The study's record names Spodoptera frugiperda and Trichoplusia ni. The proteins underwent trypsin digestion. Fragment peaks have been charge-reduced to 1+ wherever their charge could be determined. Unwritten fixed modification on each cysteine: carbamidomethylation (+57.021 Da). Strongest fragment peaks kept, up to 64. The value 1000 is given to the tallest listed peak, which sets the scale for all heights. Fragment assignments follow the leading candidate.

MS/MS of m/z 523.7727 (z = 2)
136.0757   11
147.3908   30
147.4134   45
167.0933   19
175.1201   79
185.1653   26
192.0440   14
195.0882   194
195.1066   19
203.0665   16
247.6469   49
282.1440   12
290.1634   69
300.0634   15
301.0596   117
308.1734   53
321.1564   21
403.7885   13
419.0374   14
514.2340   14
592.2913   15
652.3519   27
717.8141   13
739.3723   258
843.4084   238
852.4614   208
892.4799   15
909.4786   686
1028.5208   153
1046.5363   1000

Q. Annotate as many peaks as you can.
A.
1046.5363,precursor
909.4786,y8
739.3723,y6
852.4614,y7
195.0882,b2
175.1201,y1
290.1634,b3-H2O
308.1734,b3
652.3519,y5
321.1564,y2-NH3
167.0933,a2
136.0757,Imm-Y

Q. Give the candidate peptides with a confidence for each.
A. HGISNVTYR
Chance of being right: 0.99

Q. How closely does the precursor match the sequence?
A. Calculated m/z: 523.7725; error: +0.3 ppm.